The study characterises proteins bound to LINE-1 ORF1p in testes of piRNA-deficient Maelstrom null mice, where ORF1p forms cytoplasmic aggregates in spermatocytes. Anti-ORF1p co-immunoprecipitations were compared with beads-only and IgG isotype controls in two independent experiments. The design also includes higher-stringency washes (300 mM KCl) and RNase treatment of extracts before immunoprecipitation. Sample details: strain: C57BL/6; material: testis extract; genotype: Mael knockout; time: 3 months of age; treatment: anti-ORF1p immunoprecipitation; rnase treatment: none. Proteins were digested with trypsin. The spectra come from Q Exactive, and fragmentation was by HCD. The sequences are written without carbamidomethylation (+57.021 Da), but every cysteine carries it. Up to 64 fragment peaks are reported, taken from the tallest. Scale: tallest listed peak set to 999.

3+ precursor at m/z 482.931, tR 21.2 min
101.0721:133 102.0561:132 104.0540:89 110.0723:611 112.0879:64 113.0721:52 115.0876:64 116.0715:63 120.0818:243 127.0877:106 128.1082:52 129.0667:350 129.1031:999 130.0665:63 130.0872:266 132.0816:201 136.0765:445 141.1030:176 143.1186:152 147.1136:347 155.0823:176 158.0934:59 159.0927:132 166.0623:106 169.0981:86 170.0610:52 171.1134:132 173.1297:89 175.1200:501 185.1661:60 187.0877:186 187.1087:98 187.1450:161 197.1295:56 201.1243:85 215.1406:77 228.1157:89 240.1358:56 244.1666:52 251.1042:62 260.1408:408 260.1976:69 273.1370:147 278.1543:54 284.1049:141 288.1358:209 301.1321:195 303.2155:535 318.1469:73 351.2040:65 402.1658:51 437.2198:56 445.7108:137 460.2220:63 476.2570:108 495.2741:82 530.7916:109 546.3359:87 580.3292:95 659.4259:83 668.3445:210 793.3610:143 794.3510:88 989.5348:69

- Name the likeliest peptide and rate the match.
  TWVASNEIKDKR - 99%

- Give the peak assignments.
  m/z 102.06: immonium E
m/z 112.09: immonium R-NH3
m/z 158.09: y1-NH3
m/z 159.09: immonium W
m/z 175.12: y1
m/z 260.14: a2
m/z 288.14: b2
m/z 303.22: y2
m/z 402.17: int ASNE
m/z 495.27: y8(2+)
m/z 530.79: y9(2+)
m/z 546.34: y4
m/z 580.33: y10(2+)
m/z 659.43: y5
m/z 989.53: y8

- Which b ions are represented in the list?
  b2.

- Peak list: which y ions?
  y1, y2, y4, y5, y8, y9 and y10.

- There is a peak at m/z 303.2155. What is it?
  Ion y2 is the peak at m/z 303.2155: the last 2 residues (KR), charge 1+.

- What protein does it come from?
  CCR4-NOT transcription complex subunit 3 (Cnot3, Q8K0V4), residues 64 to 75.